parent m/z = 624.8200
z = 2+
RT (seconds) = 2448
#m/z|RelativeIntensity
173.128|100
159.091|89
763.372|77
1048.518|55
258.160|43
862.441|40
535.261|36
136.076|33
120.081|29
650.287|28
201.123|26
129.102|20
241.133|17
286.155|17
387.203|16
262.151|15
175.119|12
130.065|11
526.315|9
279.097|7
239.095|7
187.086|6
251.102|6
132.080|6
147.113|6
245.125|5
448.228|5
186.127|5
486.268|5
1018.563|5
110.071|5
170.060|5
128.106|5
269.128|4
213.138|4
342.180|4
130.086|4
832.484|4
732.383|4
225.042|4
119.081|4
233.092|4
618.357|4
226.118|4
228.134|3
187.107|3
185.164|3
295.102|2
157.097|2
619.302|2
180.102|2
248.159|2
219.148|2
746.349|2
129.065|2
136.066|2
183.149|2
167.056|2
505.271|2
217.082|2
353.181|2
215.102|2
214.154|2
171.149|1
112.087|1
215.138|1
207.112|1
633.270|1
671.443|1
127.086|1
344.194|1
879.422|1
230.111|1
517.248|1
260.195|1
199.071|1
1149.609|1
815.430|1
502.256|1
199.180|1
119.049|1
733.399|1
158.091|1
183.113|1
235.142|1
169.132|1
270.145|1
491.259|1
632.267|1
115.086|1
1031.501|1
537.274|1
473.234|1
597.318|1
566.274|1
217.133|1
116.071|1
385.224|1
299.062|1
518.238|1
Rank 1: TVWVLDSWSR (99%)
Error: -3.5 ppm
Matched intensity: 66%
Measured neutral mass: 1247.625 Da
Residues whose order the peaks leave open: T1-V2
Peak labels:
  175.12 y1
  262.15 y2
  448.23 y3
  535.26 y4
  650.29 y5
  763.37 y6
  862.44 y7
  1048.52 y8
  201.12 b2
  387.20 b3
  486.27 b4
  158.09 y1-NH3
  245.13 y2-NH3
  517.25 y4-H2O
  518.24 y4-NH3
  746.35 y6-NH3
  1031.50 y8-NH3
  183.11 b2-H2O
  173.13 a2
  258.16 int VW-CO
  286.16 int VW
  385.22 int VWV
  112.09 imm R-NH3
  159.09 imm W

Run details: The sample material stems from Homo sapiens. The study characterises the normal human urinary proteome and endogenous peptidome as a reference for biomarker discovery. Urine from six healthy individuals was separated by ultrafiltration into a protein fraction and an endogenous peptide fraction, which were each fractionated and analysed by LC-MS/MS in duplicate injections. MS/MS fragmentation: HCD.